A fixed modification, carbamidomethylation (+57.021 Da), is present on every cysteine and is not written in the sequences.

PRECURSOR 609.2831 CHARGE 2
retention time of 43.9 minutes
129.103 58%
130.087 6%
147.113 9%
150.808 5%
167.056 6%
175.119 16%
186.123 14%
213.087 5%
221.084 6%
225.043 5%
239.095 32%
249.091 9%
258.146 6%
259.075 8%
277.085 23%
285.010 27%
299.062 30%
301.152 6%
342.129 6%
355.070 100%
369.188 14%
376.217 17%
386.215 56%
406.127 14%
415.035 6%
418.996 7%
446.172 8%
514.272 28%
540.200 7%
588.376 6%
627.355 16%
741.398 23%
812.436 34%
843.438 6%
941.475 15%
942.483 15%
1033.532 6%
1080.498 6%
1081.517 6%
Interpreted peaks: y1 (175.119); y3 (386.215); y4 (514.272); y5 (627.355); y6 (741.398); y7 (812.436); y8 (941.475); b2 (277.085); b3 (406.127); y3-17 (369.188); b2-64 (213.087); b2-18 (259.075); b3-64 (342.129); a2 (249.091); y8 isotope (942.483)
Suggested sequence: M[Oxidation]EEANIQPNR
Chance of being right: 99%
Modifications: oxidation on M1 | Molecular formula: C48H80N16O19S | Monoisotopic mass: 1216.5506 Da | Precursor error: +0.8 ppm | Share of listed intensity explained: 42% | Backbone bonds with an ion: 7 of 9 | Protein: Leucine-rich PPR motif-containing protein, mitochondrial (LRPPRC, P42704) | Precursor neutral mass: 1216.552 Da
Probable second peptide in the scan: GKDCAVIVTQK (2+), giving y1 (147.113); b2 (186.123); b3 (301.152); y3 (376.217); b8 (843.438); y9 (1033.532)

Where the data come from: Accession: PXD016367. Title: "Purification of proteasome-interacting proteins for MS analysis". The sample analysed here came from Homo sapiens. The sample was digested using trypsin. Spectra were acquired by HCD fragmentation; the instrument was Q Exactive.